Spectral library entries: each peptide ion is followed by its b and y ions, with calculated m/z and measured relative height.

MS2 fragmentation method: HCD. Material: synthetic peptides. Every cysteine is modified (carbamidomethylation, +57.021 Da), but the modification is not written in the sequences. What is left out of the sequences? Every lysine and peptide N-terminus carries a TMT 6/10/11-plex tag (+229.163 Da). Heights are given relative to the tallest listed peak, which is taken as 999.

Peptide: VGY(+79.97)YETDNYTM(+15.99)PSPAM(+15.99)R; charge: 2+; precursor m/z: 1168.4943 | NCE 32
(175.119 430) (y1+)
(322.154 70) (y2+)
(329.239 999) (b1+)
(386.260 290) (b2+)
(490.244 280) (y4+)
(629.290 430) (b3+)
(674.329 500) (y6+)
(792.353 240) (b4+)
(821.364 70) (y7+)
(921.396 370) (b5+)
(922.412 150) (y8+)
(1022.443 100) (b6+)
(1085.475 50) (y9+)
(1199.518 240) (y10+)
(1251.513 250) (b8+)
(1414.577 250) (b9+)
(1415.593 150) (y12+)
(1515.624 80) (b10+)
(1662.660 170) (b11+)

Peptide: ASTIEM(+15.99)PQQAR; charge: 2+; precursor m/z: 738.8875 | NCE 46
(175.119 779) (y1+)
(246.156 160) (y2+)
(300.167 70) (y5++)
(301.207 519) (b1+)
(374.215 110) (y3+)
(388.239 400) (b2+)
(438.206 30) (y7++)
(489.287 999) (b3+)
(502.273 50) (y4+)
(599.326 470) (y5+)
(602.371 639) (b4+)
(731.414 899) (b5+)
(878.449 30) (b6+)

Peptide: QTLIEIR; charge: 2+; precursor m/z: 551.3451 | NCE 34
(175.119 579) (y1+)
(288.203 999) (y2+)
(358.229 240) (b1+)
(417.246 40) (y3+)
(459.276 330) (b2+)
(530.330 50) (y4+)
(572.361 559) (b3+)
(643.414 60) (y5+)
(685.445 390) (b4+)
(744.461 150) (y6+)
(814.487 569) (b5+)

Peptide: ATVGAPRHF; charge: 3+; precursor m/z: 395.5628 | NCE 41
(166.086 100) (y1+)
(278.653 40) (y4++)
(301.207 709) (b1+)
(303.145 250) (y2+)
(402.255 999) (b2+)
(441.772 40) (b7++)
(459.246 60) (y3+)
(501.323 210) (b3+)
(556.299 270) (y4+)
(558.345 380) (b4+)
(627.336 30) (y5+)
(629.382 60) (b5+)
(684.358 170) (y6+)

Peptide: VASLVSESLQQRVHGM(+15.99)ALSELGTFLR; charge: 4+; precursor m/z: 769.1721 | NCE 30
(593.341 749) (y5+)
(600.392 500) (b4+)
(656.689 749) (b16+++)
(680.368 999) (b17+++)
(699.460 250) (b5+)
(706.425 500) (y6+)
(718.063 749) (b18+++)
(763.399 500) (y20+++)
(790.088 500) (b20+++)
(813.972 250) (b13++)
(835.467 250) (y7+)
(882.502 500) (b14++)
(922.499 999) (y8+)
(980.015 500) (y17++)
(1106.620 250) (y10+)

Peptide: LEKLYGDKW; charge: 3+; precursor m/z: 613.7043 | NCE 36
(205.097 60) (y1+)
(343.254 200) (b1+)
(415.281 230) (b3++)
(471.823 280) (b4++)
(472.297 240) (b2+)
(553.355 250) (b5++)
(562.355 929) (y2+)
(581.865 90) (b6++)
(639.379 999) (b7++)
(677.382 160) (y3+)
(684.408 340) (y7++)
(734.403 480) (y4+)
(748.929 500) (y8++)
(897.467 490) (y5+)
(1010.551 180) (y6+)
(1277.751 120) (b7+)

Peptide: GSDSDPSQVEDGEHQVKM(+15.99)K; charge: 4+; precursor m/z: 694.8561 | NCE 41
(287.192 20) (b1+)
(374.224 20) (b2+)
(376.276 60) (y1+)
(415.590 20) (y6+++)
(440.788 20) (y3++)
(489.251 170) (b3+)
(490.322 20) (y4++)
(554.352 30) (y5++)
(576.283 90) (b4+)
(622.881 30) (y6++)
(691.310 999) (b5+)
(715.913 50) (y8++)
(773.427 30) (y9++)
(788.362 20) (b6+)
(837.948 30) (y10++)
(875.394 70) (b7+)
(887.482 10) (y11++)
(1003.453 50) (b8+)

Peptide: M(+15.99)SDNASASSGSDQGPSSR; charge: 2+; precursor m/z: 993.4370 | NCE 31
(579.265 285) (b3+)
(631.316 999) (y6+)
(1355.558 428) (b12+)
(1407.609 428) (y15+)

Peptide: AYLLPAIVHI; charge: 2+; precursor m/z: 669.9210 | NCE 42
(269.161 559) (y2+)
(301.207 180) (b1+)
(368.229 30) (y3+)
(464.271 450) (b2+)
(481.313 10) (y4+)
(577.355 849) (b3+)
(690.439 999) (b4+)
(787.492 60) (b5+)
(858.529 390) (b6+)
(971.613 90) (b7+)
(1070.681 20) (b8+)

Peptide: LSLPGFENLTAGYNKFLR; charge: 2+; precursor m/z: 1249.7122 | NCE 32
(175.119 120) (y1+)
(288.203 20) (y2+)
(343.254 300) (b1+)
(430.286 619) (b2+)
(435.271 40) (y3+)
(543.370 999) (b3+)
(640.423 40) (b4+)
(697.445 60) (b5+)
(763.438 20) (y11++)
(844.513 80) (b6+)
(901.494 30) (y13++)
(906.572 30) (y5+)
(973.556 120) (b7+)
(978.531 559) (y15++)
(1032.580 30) (b15++)
(1035.073 120) (y16++)
(1069.636 20) (y6+)
(1078.589 150) (y17++)
(1087.599 90) (b8+)
(1126.657 120) (y7+)
(1162.656 100) (b17++)
(1197.694 120) (y8+)
(1200.683 100) (b9+)
(1298.742 150) (y9+)
(1301.730 60) (b10+)
(1372.767 40) (b11+)
(1411.826 60) (y10+)
(1525.869 110) (y11+)
(1654.911 60) (y12+)
(1859.001 50) (y14+)
(1956.054 320) (y15+)

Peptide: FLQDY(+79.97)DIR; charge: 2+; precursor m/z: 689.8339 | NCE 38
(175.119 250) (y1+)
(288.203 999) (y2+)
(377.239 190) (b1+)
(403.230 10) (y3+)
(490.323 120) (b2+)
(618.381 80) (b3+)
(646.260 90) (y4+)
(733.408 180) (b4+)
(761.287 20) (y5+)
(976.438 20) (b5+)
(1002.429 50) (y7+)
(1091.465 240) (b6+)
(1204.549 30) (b7+)

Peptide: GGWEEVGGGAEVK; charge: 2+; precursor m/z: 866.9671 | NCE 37
(287.192 180) (b1+)
(344.213 250) (b2+)
(376.276 969) (y1+)
(475.344 470) (y2+)
(530.292 250) (b3+)
(604.387 170) (y3+)
(659.335 549) (b4+)
(675.424 100) (y4+)
(732.445 130) (y5+)
(788.378 999) (b5+)
(789.467 90) (y6+)
(846.488 629) (y7+)
(887.446 390) (b6+)
(944.468 200) (b7+)
(945.557 270) (y8+)
(1001.489 110) (b8+)
(1058.510 200) (b9+)
(1074.599 180) (y9+)
(1129.548 180) (b10+)
(1203.642 150) (y10+)
(1258.590 370) (b11+)
(1357.659 160) (b12+)
(1389.721 40) (y11+)
(1446.743 40) (y12+)

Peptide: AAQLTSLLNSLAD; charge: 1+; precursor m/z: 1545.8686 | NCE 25
(372.244 110) (b2+)
(500.303 230) (b3+)
(613.387 400) (b4+)
(714.435 460) (b5+)
(801.467 280) (b6+)
(914.551 729) (b7+)
(1027.635 999) (b8+)
(1141.678 669) (b9+)
(1228.710 509) (b10+)
(1341.794 819) (b11+)
(1412.831 999) (b12+)